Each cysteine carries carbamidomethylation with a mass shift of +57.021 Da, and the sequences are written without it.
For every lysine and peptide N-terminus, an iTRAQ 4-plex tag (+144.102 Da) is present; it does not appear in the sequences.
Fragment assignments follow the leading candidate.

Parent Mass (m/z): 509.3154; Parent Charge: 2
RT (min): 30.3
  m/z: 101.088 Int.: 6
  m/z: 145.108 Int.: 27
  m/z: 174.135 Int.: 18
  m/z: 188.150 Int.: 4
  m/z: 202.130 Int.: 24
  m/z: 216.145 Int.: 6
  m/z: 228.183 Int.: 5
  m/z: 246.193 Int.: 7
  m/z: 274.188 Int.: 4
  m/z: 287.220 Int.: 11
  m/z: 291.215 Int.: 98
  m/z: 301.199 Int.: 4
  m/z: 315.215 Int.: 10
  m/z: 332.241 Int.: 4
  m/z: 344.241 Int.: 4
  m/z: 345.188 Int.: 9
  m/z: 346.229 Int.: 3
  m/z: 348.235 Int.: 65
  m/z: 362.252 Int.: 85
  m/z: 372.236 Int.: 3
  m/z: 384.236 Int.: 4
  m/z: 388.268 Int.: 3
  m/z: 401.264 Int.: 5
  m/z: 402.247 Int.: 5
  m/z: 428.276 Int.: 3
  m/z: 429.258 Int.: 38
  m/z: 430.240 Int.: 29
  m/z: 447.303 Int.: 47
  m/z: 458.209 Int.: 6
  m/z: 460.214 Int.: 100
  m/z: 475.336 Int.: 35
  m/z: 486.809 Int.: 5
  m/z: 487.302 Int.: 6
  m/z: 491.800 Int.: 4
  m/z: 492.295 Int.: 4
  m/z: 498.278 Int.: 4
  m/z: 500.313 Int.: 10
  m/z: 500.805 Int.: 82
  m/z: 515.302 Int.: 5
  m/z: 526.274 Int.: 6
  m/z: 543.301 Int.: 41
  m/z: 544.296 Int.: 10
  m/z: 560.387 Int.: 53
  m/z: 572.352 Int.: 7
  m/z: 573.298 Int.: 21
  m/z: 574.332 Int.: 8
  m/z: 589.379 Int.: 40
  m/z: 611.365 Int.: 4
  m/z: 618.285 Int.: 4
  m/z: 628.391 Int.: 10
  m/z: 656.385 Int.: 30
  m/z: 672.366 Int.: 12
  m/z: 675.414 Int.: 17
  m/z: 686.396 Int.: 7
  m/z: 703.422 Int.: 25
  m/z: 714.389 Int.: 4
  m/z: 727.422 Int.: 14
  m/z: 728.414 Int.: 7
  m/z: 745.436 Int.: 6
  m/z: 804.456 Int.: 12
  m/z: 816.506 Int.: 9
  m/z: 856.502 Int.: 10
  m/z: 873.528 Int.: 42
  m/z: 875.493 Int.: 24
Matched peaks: 291.215 [y(1) +K], 362.252 [y(2) +A], 475.336 [y(3) +L], 589.379 [y(4) +N], 703.422 [y(5) +N], 816.506 [y(6) +L], 202.130 [b(1) +G], 315.215 [b(2) +L], 429.258 [b(3) +N], 543.301 [b(4) +N], 656.385 [b(5) +L], 727.422 [b(6) +A], 274.188 [y(1)-17], 344.241 [y(2)-18], 572.352 [y(4)-17], 686.396 [y(5)-17], 526.274 [b(4)-17], 174.135 [a(1)], 287.220 [a(2)], 401.264 [a(3)], 515.302 [a(4)], 628.391 [a(5)], 500.313 [p-18^2], 500.805 [p-17^2], 145.108 [whole tag]
Possible peptides:
1. GLNNLAK - 99%
Calculated monoisotopic mass: 1016.6222 Da | Error: -5.9 ppm | Bond coverage: 6 of 6 | Organism: Homo sapiens | Order not fixed by the main ion series: none

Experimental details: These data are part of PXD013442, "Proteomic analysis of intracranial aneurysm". This one is from Homo sapiens. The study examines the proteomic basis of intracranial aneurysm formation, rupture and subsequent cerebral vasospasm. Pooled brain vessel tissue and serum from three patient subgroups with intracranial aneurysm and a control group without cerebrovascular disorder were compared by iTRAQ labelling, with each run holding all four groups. Conditions of this sample: material: brain vessel tissue; groups in itraq mix: control and three intracranial aneurysm subgroups (pooled). The proteins were cleaved with trypsin. Acquisition details: instrument LTQ Orbitrap, fragmentation HCD.